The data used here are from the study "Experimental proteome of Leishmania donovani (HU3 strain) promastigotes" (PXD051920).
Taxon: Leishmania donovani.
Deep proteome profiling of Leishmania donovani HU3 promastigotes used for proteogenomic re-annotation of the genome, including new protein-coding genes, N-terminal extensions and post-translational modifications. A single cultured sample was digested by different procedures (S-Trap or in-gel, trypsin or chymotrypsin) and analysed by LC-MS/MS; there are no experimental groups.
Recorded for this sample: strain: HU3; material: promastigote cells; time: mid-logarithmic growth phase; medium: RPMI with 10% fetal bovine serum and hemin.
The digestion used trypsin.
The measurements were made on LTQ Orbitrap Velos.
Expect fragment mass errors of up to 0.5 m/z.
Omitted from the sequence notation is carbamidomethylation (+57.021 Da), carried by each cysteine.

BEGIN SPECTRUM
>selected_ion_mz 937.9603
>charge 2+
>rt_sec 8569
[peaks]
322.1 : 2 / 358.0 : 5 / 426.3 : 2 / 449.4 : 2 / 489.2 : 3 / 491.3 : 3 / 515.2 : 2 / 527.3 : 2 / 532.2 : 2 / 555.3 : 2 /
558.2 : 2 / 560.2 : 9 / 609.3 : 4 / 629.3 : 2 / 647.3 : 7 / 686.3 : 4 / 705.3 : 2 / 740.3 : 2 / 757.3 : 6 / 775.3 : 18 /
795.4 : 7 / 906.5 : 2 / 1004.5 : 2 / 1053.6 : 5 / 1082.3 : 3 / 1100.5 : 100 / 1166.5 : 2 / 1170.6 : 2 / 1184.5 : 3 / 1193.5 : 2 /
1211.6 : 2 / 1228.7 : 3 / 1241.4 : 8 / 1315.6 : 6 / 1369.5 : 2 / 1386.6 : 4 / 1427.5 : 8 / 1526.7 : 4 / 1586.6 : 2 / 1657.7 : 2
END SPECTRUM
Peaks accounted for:
y(5)	491.3
y(7)	705.3
y(11)	1100.5
y(12)	1228.7
y(13)	1315.6
y(14)	1386.6
b(3)	358.0
b(4)	489.2
b(5)	560.2
b(6)	647.3
b(7)	775.3
b(15)	1586.6
b(16)	1657.7
b(6)-H2O	629.3
b(7)-H2O	757.3
Peptide: DIEMASQPQVADVMAAAK
Certainty: confident
Chemical formula: C78H131N21O28S2 | Share of listed intensity explained: 70% | Bonds covered: 9 of 17 | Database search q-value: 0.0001 | Neutral mass: 1873.906 Da | Stretches of unproven order: D1-E3, P8-A11, D12-V13, M14-A15, A17-K18